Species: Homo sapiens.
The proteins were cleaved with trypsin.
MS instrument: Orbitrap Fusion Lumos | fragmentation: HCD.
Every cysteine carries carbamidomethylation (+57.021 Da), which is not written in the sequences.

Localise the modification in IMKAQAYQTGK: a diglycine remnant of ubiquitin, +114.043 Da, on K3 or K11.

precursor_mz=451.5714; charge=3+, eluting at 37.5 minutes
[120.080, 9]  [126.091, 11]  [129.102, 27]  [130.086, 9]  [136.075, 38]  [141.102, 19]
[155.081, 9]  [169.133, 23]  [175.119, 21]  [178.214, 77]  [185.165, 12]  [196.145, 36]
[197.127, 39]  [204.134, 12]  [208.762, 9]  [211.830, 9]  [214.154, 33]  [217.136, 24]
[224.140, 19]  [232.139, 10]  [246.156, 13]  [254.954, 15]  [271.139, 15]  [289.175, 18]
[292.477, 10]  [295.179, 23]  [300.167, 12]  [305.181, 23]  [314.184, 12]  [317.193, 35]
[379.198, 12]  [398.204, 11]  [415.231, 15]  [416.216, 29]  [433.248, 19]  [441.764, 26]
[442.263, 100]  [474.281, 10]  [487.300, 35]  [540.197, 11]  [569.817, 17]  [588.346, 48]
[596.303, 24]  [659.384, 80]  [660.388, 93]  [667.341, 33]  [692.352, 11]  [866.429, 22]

The location is K3: IMK[GG]AQAYQTGK. Supporting ion data: y3 at 305.181, y5 at 596.303 and y6 at 667.341. Fit: K3, not K11.

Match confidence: 0.99
Fragment assignments: [(129.102, "y1-H2O"), (130.086, "y1-NH3"), (136.075, "immonium Y"), (204.134, "y2"), (217.136, "a2"), (271.139, "b4-NH3(2+)"), (305.181, "y3"), (379.198, "b6(2+)"), (398.204, "y7(2+)"), (415.231, "y4-H2O"), (416.216, "y4-NH3"), (596.303, "y5"), (667.341, "y6"), (866.429, "y8")]